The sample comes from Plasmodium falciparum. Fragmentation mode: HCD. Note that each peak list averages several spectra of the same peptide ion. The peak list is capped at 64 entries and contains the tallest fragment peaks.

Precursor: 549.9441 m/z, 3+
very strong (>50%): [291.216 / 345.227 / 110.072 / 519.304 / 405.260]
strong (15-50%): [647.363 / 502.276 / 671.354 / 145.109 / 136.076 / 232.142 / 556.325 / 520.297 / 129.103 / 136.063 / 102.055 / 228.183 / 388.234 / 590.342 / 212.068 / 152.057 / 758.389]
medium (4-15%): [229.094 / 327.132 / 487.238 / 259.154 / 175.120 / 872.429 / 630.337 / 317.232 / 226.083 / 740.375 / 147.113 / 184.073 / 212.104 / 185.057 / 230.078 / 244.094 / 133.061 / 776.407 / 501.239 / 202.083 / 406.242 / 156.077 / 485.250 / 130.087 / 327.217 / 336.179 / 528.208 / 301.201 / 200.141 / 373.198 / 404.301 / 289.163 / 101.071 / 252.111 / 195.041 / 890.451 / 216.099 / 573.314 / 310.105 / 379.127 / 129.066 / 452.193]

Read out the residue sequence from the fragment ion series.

The precursor has m/z 549.9441 and charge 3+, which gives a neutral mass of 1646.810 Da.

y series, read from the C-terminus, starting from water plus a proton (19.018):
y1 291.216: +272.198 = K(+144.10)
y2 405.260: +114.044 = N
y3 519.304: +114.044 = N
y4 590.342: +71.038 = A
y5 647.363: +57.021 = G
y6 776.407: +129.044 = E
y7 890.451: +114.044 = N
What is left from the last y ion to MH+: 757.37 = a gap of unknown composition

b ladder from the N-terminus, baseline proton = 1.007:
b1 232.142: +231.135 = S with the terminal +144.10
b2 345.227: +113.085 = L/I
b4 556.325: +211.098 = a gap consistent with N + P
b5 671.354: +115.029 = D
b6 758.389: +87.035 = S
b7 872.429: +114.040 = N

These singly charged ions give only part of the sequence: [iTRAQ4plex]-SL[211.098]DSNEGANNK[iTRAQ4plex]. I and L are not distinguished.

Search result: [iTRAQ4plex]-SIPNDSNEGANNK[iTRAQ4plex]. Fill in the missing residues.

211.098 = PN (calculated 211.096)
The whole peptide comes to 1646.810 Da, against 1646.810 measured.

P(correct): 0.99
Explained peaks:
* 291.216 = y1
* 405.260 = y2
* 519.304 = y3
* 590.342 = y4
* 647.363 = y5
* 776.407 = y6
* 890.451 = y7
* 232.142 = b1
* 345.227 = b2
* 556.325 = b4
* 671.354 = b5
* 758.389 = b6
* 872.429 = b7
* 388.234 = y2-NH3
* 502.276 = y3-NH3
* 573.314 = y4-NH3
* 630.337 = y5-NH3
* 327.217 = b2-H2O
* 740.375 = b6-H2O
* 317.232 = a2
* 101.071 = GA-CO internal
* 129.066 = GA internal
* 184.073 = SN-H2O internal
* 202.083 = SN internal
* 212.104 = PN internal
* 216.099 = NE-CO internal
* 226.083 = NE-H2O internal
* 229.094 = NN internal
* 230.078 = ND internal
* 244.094 = NE internal
* 327.132 = PND internal
* 528.208 = PNDSN internal
* 102.055 = imm. E
* 145.109 = intact tag